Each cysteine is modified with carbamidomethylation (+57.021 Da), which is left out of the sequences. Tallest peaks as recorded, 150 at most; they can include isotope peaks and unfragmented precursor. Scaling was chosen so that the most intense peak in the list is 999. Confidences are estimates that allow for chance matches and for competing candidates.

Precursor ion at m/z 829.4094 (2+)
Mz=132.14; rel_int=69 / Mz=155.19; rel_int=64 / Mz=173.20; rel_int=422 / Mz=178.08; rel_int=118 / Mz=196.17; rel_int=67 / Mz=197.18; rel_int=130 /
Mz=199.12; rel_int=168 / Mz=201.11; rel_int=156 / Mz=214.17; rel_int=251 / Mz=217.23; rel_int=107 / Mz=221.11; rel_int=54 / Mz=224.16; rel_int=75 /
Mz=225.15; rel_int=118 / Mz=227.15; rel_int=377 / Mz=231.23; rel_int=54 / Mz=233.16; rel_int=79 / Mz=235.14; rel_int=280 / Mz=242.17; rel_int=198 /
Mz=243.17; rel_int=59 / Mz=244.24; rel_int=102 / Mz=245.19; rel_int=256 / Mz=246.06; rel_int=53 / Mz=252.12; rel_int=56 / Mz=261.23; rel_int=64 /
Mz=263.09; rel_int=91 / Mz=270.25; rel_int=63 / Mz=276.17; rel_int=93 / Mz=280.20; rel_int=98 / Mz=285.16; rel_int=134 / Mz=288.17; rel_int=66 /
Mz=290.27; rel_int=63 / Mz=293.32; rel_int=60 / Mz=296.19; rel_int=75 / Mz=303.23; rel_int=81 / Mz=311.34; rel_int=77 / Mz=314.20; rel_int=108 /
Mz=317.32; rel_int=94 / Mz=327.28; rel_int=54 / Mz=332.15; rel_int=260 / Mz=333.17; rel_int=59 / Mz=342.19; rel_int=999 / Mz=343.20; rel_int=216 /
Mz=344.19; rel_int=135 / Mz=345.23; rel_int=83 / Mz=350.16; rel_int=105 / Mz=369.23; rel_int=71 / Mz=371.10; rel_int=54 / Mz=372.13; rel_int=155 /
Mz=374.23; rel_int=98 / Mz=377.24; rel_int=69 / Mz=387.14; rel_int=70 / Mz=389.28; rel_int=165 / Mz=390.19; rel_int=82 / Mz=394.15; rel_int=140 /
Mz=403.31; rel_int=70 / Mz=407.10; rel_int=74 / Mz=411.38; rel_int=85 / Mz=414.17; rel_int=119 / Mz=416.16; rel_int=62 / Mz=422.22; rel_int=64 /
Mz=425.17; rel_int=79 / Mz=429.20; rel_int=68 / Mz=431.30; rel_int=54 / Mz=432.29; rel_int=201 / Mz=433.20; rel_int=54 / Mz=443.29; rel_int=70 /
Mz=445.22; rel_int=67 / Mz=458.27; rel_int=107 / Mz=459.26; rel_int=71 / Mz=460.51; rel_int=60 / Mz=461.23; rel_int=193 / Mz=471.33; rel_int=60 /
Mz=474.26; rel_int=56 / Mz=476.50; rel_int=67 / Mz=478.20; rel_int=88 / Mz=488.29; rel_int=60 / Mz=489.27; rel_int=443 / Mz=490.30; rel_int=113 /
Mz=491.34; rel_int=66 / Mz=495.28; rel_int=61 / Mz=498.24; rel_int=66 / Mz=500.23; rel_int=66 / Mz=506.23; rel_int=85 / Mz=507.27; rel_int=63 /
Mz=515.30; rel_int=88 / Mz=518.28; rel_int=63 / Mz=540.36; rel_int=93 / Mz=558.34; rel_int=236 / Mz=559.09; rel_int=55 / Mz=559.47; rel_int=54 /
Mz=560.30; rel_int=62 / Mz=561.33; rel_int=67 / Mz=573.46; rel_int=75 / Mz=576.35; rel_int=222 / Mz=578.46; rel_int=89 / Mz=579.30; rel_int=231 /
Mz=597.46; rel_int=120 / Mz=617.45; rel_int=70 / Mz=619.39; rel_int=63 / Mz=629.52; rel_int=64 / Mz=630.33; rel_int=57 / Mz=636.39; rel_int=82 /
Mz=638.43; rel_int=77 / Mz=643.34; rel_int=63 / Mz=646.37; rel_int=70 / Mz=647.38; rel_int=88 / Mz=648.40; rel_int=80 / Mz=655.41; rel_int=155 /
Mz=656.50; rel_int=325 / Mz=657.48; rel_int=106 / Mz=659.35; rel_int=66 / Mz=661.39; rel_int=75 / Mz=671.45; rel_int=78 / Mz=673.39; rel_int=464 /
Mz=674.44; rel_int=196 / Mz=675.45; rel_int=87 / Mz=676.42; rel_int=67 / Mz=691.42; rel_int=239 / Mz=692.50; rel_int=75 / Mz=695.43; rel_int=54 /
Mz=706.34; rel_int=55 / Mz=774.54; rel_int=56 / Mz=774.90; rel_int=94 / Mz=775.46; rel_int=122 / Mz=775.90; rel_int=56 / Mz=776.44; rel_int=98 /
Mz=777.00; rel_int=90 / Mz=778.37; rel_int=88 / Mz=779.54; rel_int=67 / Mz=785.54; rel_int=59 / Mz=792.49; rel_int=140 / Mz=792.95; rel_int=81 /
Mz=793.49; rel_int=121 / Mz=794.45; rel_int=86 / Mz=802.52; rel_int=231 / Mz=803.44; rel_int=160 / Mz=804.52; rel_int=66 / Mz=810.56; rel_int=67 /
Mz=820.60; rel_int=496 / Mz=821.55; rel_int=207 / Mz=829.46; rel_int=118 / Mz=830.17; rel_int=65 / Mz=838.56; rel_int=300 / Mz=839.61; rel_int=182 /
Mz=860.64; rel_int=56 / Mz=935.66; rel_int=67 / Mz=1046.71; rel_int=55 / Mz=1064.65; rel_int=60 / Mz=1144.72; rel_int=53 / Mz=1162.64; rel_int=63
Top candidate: QLFSGGTFPEDFSIL
Estimated probability: 99%
Explained intensity: 23%
Backbone bonds with an ion: 9 of 14
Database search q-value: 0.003
Precursor neutral mass: 1656.804 Da
Termini: one end was not made by the enzyme
Ion assignments: 132.14 y1, 245.19 y2, 332.15 y3, 242.17 b2, 389.28 b3, 691.42 b7, 838.56 b8, 935.66 b9, 1064.65 b10, 227.15 y2-H2O, 576.35 y5-H2O, 224.16 b2-H2O, 225.15 b2-NH3, 372.13 b3-NH3, 458.27 b4-H2O, 515.30 b5-H2O, 673.39 b7-H2O, 1162.64 b11-NH3, 214.17 a2, 674.44 b7-H2O isotope, 692.50 b7 isotope, 839.61 b8 isotope

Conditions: Peptides were produced with trypsin as the protease. For these spectra the fragmentation method was HCD. The fragment scans are low resolution (about ±0.5 m/z).